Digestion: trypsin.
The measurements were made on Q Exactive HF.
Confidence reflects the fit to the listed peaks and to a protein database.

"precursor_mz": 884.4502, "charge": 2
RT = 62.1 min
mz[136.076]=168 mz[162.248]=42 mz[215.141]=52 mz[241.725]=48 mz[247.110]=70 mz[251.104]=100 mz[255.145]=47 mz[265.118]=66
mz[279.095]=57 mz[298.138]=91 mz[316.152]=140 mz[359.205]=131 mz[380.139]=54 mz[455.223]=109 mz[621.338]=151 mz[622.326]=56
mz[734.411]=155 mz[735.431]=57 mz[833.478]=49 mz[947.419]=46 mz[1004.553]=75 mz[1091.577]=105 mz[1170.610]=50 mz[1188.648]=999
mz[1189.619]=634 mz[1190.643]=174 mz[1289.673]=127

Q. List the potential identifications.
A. LSDYTPSGNVIYVSPR
Probability: 0.99

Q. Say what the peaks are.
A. 359.205 -> y3 | 621.338 -> y5 | 734.411 -> y6 | 833.478 -> y7 | 1004.553 -> y9 | 1091.577 -> y10 | 1188.648 -> y11 | 1289.673 -> y12 | 316.152 -> b3 | 255.145 -> y2-NH3 | 1170.610 -> y11-H2O | 298.138 -> b3-H2O | 247.110 -> internal-YT-H2O | 265.118 -> internal-YT | 455.223 -> internal-PSGNV | 136.076 -> immonium Y

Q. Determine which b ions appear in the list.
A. b3.

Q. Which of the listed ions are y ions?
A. y3, y5, y6, y7, y9, y10, y11 and y12.

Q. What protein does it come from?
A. Immunity protein, putative (SPD_1785, A0A0H2ZQK1, Streptococcus pneumoniae), residues 387 to 402.

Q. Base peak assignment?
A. The peak at m/z 1188.648 belongs to y11, i.e. the last 11 residues (PSGNVIYVSPR), charge 1+.